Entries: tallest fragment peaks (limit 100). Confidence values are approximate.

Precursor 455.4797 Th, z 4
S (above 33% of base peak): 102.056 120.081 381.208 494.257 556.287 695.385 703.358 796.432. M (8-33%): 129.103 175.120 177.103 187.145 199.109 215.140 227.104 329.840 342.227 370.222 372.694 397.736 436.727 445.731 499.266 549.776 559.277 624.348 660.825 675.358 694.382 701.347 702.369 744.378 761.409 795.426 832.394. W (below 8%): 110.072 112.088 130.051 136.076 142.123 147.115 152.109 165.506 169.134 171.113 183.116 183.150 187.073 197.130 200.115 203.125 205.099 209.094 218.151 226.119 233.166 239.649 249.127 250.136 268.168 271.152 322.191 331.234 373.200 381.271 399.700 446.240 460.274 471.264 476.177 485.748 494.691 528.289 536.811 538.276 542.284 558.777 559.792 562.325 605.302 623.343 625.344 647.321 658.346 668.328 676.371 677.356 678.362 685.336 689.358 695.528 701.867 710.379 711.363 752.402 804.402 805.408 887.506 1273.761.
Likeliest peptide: RNVEGFEPEPGEFRR
Est. probability: 99%
Other possibilities: none found
Chemical formula: C79H119N25O25
Calculated mass: 1817.8809 Da
Source protein: DEAD-box ATP-dependent RNA helicase RhpA (C3Y92_01245, A0A4P6HG71)
Residues: 367-381
Observed mass: 1817.890 Da
Stretches of unproven order: R1-N2, P10-E12, F13-R14
Interpreted peaks: 494.257 (y8 2+), 120.081 (immonium F), 381.208 (y6 2+), 556.287 (b5), 102.056 (immonium E), 703.358 (b6), 549.776 (y9-H2O 2+), 499.266 (b4), 199.109 (internal EP-CO), 675.358 (a6), 761.409 (y6), 370.222 (b3), 227.104 (internal EP), 175.120 (y1), 445.731 (y7 2+), 744.378 (y6-NH3), 177.103 (b3-NH3 2+), 329.840 (y8 3+), 832.394 (b7), 660.825 (y11 2+), 342.227 (a3), 372.694 (y6-NH3 2+), 436.727 (y7-H2O 2+), 559.277 (y9 2+ isotope), 538.276 (b5-H2O), 558.777 (y9 2+), 271.152 (b2), 209.094 (internal EP-H2O), 804.402 (a7), 239.649 (y3 2+), 528.289 (a5), 112.088 (immonium R-NH3), 250.136 (b4 2+), 205.099 (internal GF), 485.748 (y8-NH3 2+), 200.115 (internal EP-CO isotope), 187.073 (internal EG)

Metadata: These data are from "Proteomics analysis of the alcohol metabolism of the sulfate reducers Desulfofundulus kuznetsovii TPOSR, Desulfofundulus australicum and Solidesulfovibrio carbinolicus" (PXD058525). The sample: material: cells; genotype: wild type; treatment: electron donor: ethanol; dose: 20 mM; medium: sulfate basal medium with cobalt and vitamin B12; time: mid-exponential phase. The peptides come from proteins digested with trypsin. Setup: Orbitrap Exploris 480, HCD.